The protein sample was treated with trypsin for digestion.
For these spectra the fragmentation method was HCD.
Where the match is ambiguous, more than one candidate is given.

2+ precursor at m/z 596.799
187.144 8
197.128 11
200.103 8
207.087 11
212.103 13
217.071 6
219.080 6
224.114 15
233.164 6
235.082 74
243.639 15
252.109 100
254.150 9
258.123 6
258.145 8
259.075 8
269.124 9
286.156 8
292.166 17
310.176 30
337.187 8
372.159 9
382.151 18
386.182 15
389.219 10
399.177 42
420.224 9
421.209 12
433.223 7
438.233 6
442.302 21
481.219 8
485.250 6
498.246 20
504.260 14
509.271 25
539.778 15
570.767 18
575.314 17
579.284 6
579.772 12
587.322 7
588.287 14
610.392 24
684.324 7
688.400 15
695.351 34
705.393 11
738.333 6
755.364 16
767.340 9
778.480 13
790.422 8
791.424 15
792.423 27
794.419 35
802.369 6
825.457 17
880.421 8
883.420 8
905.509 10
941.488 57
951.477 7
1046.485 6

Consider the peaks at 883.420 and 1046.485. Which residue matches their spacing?
A difference of 163.065 is observed; it matches tyrosine (Y), residue mass 163.063.

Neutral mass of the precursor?
1191.583 Da, the result of (m/z minus 1.00728) times 2.

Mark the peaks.
310.176 -> y(2) | 438.233 -> y(3) | 509.271 -> y(4) | 695.351 -> y(5) | 794.419 -> y(6) | 941.488 -> y(7) | 539.778 -> y(8)(2+) | 252.109 -> b(2) | 399.177 -> b(3) | 498.246 -> b(4) | 684.324 -> b(5) | 755.364 -> b(6) | 883.420 -> b(7) | 1046.485 -> b(8) | 292.166 -> y(2)-H2O | 420.224 -> y(3)-H2O | 421.209 -> y(3)-NH3 | 235.082 -> b(2)-NH3 | 382.151 -> b(3)-NH3 | 481.219 -> b(4)-NH3 | 738.333 -> b(6)-NH3 | 224.114 -> a(2) | 588.287 -> p-NH3(2+) | 200.103 -> int. AQ | 258.123 -> int. WA | 286.156 -> int. VW | 386.182 -> int. WAQ | 433.223 -> int. FVW | 485.250 -> int. VWAQ | 504.260 -> int. FVWA

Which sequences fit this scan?
- NHFVWAQYK, 0.99